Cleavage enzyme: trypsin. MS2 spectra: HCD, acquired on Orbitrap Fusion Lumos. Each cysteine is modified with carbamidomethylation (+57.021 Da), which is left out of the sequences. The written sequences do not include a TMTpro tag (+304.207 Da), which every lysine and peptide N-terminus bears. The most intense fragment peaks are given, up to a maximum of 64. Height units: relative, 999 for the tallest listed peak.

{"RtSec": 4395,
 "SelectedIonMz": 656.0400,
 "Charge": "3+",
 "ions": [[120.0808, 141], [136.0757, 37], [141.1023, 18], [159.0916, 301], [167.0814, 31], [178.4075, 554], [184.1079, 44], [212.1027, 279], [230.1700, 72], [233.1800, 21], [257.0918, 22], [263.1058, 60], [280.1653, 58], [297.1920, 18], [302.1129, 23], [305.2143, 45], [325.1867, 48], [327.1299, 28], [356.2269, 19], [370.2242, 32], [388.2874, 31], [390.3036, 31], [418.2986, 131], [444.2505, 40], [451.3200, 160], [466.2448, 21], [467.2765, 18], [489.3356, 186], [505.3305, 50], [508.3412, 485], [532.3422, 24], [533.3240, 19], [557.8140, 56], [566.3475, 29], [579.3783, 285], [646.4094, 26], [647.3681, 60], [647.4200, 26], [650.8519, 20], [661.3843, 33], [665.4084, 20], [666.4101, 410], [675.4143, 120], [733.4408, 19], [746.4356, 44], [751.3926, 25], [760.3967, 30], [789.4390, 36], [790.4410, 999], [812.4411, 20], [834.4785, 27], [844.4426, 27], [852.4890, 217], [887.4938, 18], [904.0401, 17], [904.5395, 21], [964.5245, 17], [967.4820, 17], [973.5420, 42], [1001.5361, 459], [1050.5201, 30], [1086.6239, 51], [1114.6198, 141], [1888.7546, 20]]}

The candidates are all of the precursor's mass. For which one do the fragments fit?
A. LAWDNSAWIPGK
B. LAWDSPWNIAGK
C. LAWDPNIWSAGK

C, which is LAWDPNIWSAGK.

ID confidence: confident
Fragment matches:
ion	m/z
immonium W	159.09
internal PN-CO	184.11
internal PN	212.10
internal WD	302.11
tag ion	305.21
internal PNI	325.19
internal DPN	327.13
a1	390.30
b1	418.30
y1	451.32
b2	489.34
y2	508.34
y3	579.38
a3	647.42
y4	666.41
b3	675.41
b4	790.44
y5-H2O	834.48
y5	852.49
b5	887.49
a6	973.54
b6	1001.54
a7	1086.62
b7	1114.62